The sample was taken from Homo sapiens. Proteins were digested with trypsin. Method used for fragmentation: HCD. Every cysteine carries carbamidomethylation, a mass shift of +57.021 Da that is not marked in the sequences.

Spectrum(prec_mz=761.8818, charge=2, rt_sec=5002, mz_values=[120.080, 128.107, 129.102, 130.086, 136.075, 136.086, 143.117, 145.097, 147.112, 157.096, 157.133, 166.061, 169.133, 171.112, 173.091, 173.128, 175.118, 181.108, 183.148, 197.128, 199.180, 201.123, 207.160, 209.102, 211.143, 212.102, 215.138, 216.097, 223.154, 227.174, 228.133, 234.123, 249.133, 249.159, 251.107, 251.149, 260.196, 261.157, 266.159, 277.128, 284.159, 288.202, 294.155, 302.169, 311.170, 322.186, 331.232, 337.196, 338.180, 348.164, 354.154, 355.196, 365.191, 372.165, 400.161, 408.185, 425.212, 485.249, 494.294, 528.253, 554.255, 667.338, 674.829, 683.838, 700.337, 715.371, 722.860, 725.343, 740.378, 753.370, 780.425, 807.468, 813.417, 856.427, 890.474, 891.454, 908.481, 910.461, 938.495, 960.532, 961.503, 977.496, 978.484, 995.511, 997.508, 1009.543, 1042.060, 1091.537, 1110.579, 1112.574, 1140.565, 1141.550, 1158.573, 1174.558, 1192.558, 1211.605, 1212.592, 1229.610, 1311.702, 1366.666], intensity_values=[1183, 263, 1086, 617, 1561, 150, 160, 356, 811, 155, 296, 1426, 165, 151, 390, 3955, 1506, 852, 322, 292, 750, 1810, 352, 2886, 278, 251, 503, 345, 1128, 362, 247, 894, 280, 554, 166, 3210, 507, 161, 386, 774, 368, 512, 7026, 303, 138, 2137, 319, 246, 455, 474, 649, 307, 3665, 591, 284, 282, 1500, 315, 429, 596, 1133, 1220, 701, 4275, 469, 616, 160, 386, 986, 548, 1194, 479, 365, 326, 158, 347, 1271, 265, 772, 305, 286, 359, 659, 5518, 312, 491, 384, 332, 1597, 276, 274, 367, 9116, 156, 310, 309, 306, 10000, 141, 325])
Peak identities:
- y(1) +R, 175.118
- y(2) +Y, 338.180
- y(3) +S, 425.212
- y(4) +E, 554.255
- y(5) +L, 667.338
- y(6) +L, 780.425
- y(7) +Q, 908.481
- y(8) +S, 995.511
- y(9) +Y, 1158.573
- y(10) +A, 1229.610
- y(11) +H, 1366.666
- y(11)^2, 683.838
- b(1) +(+43.01)-I, 157.096
- b(2) +H, 294.155
- b(3) +A, 365.191
- b(4) +Y, 528.253
- b(7) +SQL, 856.427
- b(11)^2, 674.829
- y(3)-17, 408.185
- y(7)-18, 890.474
- y(7)-17, 891.454
- y(8)-18, 977.496
- y(8)-17, 978.484
- y(9)-18, 1140.565
- y(9)-17, 1141.550
- y(10)-18, 1211.605
- y(10)-17, 1212.592
- a(1), 129.102
- a(2), 266.159
- a(3), 337.196
- precursor-17^2, 753.370
- HA-28 internal, 181.108
- LL-28 internal, 199.180
- HA internal, 209.102
- SQ internal, 216.097
- LL internal, 227.174
- HAY internal, 372.165
- Y immonium, 136.075
Leading candidate: (+43.01)-IHAYSQLLESYR
How sure: confident, 99%
Precursor error: -5.6 ppm
Share of listed intensity explained: 63%
Protein: 26S proteasome non-ATPase regulatory subunit 6 (PSMD6, Q15008)
Protein's organism: Homo sapiens